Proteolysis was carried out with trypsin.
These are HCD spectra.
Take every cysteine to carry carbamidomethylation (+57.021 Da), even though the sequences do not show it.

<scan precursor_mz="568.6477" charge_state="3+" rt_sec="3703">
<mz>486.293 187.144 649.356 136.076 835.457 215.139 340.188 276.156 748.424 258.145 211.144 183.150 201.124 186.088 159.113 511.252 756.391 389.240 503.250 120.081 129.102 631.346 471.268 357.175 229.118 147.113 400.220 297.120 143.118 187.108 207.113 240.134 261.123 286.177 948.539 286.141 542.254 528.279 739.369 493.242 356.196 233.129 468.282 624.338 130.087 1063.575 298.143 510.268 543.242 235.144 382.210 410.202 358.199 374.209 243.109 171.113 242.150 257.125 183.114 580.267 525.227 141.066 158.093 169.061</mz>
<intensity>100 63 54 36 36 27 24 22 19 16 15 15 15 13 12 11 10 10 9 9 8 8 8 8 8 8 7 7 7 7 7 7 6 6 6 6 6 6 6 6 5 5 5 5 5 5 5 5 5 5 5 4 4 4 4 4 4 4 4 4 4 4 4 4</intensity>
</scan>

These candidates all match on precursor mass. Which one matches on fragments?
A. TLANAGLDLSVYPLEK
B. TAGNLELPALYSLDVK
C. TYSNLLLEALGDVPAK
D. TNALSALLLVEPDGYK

Option A.

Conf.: 0.99
Interpreted peaks: y1-H2O = 129.102, y1-NH3 = 130.087, immonium Y = 136.076, GL-CO internal = 143.118, y1 = 147.113, AN-CO internal = 158.093, SV-CO internal = 159.113, GL internal = 171.113, LS-H2O internal = 183.114, PL-CO internal = 183.150, AN internal = 186.088, SV internal = 187.108, a2 = 187.144, LS internal = 201.124, PL internal = 211.144, b2 = 215.139, LD internal = 229.118, YP-CO internal = 233.129, AGL internal = 242.150, NAG internal = 243.109, ANA internal = 257.125, y2-H2O = 258.145, YP internal = 261.123, y2 = 276.156, GLD internal = 286.141, b3 = 286.177, PLE internal = 340.188, NAGL internal = 356.196, AGLD internal = 357.175, YPL internal = 374.209, b4-H2O = 382.210, y3 = 389.240, b4 = 400.220, y4-H2O = 468.282, y4 = 486.293, YPLE internal = 503.250, b6-H2O = 510.268, b6-NH3 = 511.252, b6 = 528.279, b7-NH3 = 624.338, y5-H2O = 631.346, y5 = 649.356, b8-NH3 = 739.369, y6 = 748.424, b8 = 756.391, y7 = 835.457, y8 = 948.539, y9 = 1063.575